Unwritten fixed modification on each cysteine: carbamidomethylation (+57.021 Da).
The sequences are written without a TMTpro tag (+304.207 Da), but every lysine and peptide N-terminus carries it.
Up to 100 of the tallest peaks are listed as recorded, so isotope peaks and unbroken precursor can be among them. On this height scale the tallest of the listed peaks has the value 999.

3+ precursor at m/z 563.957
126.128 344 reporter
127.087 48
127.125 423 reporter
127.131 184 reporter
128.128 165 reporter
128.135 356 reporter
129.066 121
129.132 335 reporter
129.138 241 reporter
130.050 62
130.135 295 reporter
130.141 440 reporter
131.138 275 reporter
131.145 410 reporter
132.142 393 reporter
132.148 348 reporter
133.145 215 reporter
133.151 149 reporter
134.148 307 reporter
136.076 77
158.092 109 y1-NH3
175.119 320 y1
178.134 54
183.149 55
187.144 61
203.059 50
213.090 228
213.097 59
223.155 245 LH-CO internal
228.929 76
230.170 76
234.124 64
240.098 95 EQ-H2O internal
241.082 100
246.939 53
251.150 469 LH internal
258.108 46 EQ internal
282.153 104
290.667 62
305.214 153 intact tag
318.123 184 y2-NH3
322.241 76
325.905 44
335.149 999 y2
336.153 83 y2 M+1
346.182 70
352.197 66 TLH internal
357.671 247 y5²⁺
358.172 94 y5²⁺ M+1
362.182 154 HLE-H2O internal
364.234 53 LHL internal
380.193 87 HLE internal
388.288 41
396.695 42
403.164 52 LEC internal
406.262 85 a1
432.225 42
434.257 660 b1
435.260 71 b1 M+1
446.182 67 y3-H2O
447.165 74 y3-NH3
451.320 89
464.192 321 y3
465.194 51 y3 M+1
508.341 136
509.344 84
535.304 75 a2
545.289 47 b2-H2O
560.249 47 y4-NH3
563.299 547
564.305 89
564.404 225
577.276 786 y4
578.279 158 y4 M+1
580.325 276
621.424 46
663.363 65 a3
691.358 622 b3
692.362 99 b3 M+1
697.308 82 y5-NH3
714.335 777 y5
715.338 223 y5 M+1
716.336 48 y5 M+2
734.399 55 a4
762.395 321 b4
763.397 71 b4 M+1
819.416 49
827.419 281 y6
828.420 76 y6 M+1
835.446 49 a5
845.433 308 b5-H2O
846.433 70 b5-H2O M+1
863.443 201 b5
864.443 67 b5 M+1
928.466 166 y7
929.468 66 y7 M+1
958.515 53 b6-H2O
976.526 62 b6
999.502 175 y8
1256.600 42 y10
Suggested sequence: EEQATLHLECR, probability 0.99
Modifications: only the fixed ones
Elemental formula: C64[13C]7H117N19[15N]2O24S
Calculated mass: 1688.8477 Da
Share of listed intensity explained: 82%
From protein: Ectopic P-granules 5 autophagy tethering factor (Epg5, A0A0G2JZ84)
Organism: Rattus norvegicus

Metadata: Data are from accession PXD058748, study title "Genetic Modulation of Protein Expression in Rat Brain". The biological source of the sample is Rattus norvegicus. Sample conditions: material: whole brain. Proteins were subjected to digestion with trypsin. Fragmentation was carried out by HCD, with Orbitrap Fusion as the instrument.